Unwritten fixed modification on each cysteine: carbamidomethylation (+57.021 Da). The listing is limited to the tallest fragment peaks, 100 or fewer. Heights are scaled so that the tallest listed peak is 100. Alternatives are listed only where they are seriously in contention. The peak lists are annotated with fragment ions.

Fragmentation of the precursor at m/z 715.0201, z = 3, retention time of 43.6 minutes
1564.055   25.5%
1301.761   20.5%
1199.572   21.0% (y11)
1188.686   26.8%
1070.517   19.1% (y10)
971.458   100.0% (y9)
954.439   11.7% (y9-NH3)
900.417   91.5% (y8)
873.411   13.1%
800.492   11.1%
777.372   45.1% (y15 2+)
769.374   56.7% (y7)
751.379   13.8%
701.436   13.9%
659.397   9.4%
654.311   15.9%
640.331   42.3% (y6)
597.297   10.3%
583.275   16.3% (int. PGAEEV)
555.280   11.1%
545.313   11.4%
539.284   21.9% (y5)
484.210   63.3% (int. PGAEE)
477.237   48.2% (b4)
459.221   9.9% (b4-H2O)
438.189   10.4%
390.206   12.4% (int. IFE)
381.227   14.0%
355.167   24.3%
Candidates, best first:
#1 SIFEIPGAEEVAMETASFSK 0.90
Mods: none | Calculated mass: 2142.0191 Da | Intensity explained: 71% | Cleavages seen: 9 of 19 | From protein: LL-diaminopimelate aminotransferase, chloroplastic (DAP, Q93ZN9) | Organism: Arabidopsis thaliana | Precursor neutral mass: 2142.038 Da

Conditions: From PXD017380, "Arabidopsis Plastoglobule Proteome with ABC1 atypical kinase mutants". The analysed material came from Arabidopsis thaliana. Sample conditions: strain: Col-0; time: 2.5 weeks growth; medium: soil, 16 hour photoperiod. Cleaved with trypsin. Analysis was carried out on Q Exactive.